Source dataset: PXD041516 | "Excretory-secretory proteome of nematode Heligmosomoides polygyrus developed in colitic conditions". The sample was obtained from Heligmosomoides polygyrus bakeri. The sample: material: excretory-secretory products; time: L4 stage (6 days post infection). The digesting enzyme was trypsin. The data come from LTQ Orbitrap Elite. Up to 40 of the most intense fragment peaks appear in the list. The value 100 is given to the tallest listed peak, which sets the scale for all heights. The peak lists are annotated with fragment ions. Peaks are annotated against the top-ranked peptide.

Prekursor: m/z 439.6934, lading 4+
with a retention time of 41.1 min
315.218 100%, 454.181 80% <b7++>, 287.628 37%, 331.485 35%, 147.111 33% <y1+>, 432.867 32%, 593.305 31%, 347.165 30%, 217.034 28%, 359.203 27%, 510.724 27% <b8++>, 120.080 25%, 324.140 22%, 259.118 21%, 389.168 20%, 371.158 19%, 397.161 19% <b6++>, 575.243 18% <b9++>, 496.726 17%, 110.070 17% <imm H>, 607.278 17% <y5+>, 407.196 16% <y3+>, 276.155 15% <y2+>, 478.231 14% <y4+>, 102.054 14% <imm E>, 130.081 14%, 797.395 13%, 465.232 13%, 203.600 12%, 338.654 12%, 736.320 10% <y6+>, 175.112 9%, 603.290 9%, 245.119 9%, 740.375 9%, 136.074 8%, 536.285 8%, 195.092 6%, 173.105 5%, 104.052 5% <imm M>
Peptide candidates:
1) DHHHEHNIEEAMEK (99%)
Modified residues: none
Calculated mass: 1754.7431 Da
Matched intensity: 33%
Backbone bonds with an ion: 8 of 13
Source protein: F-BAR domain-containing protein (HPBE_LOCUS9834, A0A3P7ZEG5)
Species: Heligmosomoides polygyrus